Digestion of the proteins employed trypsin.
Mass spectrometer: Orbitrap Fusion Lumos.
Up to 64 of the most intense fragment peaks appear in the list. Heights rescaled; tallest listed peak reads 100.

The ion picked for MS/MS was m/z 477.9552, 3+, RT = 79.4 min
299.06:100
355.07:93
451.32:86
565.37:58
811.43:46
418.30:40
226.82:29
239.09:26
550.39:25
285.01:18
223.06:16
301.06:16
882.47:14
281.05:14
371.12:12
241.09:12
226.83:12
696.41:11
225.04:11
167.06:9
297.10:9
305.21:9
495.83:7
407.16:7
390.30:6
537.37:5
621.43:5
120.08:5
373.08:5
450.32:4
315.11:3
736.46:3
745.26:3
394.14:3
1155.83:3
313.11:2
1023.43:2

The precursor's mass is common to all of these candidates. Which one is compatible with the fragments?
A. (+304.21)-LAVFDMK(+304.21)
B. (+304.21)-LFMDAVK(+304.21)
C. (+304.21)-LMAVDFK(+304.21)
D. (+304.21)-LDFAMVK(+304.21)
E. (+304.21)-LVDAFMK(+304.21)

B, namely (+304.21)-LFMDAVK(+304.21). The number of matched b and y ions is 2 for A, 9 for B, 2 for C, 4 for D and 2 for E.

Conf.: 99%
What each peak is:
mz,ion
451.32,y1
565.37,b2
811.43,b4
418.30,b1
550.39,y2
882.47,b5
696.41,b3
305.21,intact tag
390.30,a1
537.37,a2
621.43,y3
120.08,F immonium
736.46,y4
394.14,internal FMD